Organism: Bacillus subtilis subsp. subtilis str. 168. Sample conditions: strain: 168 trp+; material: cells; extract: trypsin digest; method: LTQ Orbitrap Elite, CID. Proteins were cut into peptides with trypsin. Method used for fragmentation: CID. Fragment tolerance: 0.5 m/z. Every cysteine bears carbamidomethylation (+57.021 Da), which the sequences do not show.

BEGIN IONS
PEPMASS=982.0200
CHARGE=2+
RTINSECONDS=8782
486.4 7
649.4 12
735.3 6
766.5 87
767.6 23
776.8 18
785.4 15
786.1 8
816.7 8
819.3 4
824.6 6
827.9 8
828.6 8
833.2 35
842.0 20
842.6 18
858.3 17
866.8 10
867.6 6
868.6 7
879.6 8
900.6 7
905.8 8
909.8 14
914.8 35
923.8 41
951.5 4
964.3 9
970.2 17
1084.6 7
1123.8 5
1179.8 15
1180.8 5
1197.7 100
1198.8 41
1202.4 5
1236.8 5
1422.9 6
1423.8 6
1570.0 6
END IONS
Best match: FVGNHLSLDTLPQFLYV
Estimated probability: 0.90
Modifications: none
Molecular formula: C94H139N21O25
Monoisotopic mass: 1962.0251 Da
From protein: Coproheme decarboxylase (chdC, P39645)
Organism: Bacillus subtilis
Peptide ends: one end was not made by the enzyme
Order not fixed by the main ion series: F1-L8, D9-T10, P12-Q13
Ion assignments:
y6 766.5
y6 isotope 767.6
b14++ 785.4
b15-H2O++ 833.2
b15++ 842.0
b8 868.6
y7 879.6
b16-H2O++ 914.8
b16++ 923.8
b10 1084.6
b11-H2O 1179.8
b11 1197.7
b11 isotope 1198.8
b13 1422.9
b13 isotope 1423.8
b14 1570.0